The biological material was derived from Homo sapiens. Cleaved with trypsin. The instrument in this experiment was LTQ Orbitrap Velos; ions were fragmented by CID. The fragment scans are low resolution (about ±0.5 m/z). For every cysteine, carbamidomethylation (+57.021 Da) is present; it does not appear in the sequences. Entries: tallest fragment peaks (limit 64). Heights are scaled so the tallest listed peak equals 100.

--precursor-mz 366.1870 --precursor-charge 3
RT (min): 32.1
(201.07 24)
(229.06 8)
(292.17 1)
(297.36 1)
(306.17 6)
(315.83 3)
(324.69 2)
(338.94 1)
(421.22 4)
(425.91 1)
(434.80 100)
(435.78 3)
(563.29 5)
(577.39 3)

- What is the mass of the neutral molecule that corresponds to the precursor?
  1095.539 Da, calculated as (m/z − 1.00728) × 3.

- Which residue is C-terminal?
  Arginine, i.e. R.

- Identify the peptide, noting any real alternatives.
  DIYKGVDMR (very strong, 99%)

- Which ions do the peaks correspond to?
  306.17 (y2) | 421.22 (y3) | 434.80 (y7^2) | 229.06 (b2) | 201.07 (a2)

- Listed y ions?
  y2, y3 and y7.

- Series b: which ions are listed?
  b2.

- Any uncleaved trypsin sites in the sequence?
  1 altogether: after K4.